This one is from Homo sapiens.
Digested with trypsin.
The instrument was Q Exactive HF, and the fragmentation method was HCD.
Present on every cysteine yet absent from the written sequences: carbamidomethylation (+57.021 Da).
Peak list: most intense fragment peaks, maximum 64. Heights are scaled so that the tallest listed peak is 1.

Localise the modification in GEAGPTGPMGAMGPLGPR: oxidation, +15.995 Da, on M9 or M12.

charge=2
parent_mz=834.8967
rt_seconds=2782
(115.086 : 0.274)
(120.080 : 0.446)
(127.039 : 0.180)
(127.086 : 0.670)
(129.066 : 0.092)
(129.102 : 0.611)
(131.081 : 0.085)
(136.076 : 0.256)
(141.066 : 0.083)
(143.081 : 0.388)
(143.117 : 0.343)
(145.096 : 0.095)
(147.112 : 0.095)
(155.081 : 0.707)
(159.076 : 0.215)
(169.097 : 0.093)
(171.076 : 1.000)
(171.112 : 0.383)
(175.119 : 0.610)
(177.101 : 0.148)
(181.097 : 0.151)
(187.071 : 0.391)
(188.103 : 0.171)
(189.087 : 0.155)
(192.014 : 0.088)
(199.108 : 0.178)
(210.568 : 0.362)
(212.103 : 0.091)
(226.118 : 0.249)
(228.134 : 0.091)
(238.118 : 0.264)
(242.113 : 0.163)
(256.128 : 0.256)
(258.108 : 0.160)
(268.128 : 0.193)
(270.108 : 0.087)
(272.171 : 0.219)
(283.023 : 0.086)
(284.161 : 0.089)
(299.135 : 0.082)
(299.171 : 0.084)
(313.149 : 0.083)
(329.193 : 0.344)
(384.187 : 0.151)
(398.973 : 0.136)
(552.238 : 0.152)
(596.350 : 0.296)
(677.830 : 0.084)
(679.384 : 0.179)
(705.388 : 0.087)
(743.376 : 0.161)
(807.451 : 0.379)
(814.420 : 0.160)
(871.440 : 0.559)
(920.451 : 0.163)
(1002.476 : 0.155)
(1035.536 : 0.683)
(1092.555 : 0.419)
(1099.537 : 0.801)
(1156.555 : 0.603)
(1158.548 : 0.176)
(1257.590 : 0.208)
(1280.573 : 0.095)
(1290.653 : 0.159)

GEAGPTGPMGAM[+15.9949]GPLGPR, with M12 as the site. ion(s): y7 at 743.376, y8 at 814.420 and y9 at 871.440 | fits: M12 | does not fit: M9.

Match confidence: 99%
Peak labels: 1099.537 (y11) | 1035.536 (y11-CH4SO) | 175.119 (y1) | 1156.555 (y12) | 871.440 (y9) | 1092.555 (y12-CH4SO) | 187.071 (b2) | 329.193 (y3) | 596.350 (y6) | 238.118 (internal GPT-H2O) | 256.128 (internal GPT) | 226.118 (internal AGP) | 272.171 (y2) | 159.076 (a2) | 1257.590 (y13) | 679.384 (y7-CH4SO) | 743.376 (y7) | 258.108 (b3) | 814.420 (y8) | 1290.653 (y14-CH4SO) | 1002.476 (y10) | 552.238 (b7-H2O) | 677.830 (y14^2) | 313.149 (internal GPTG)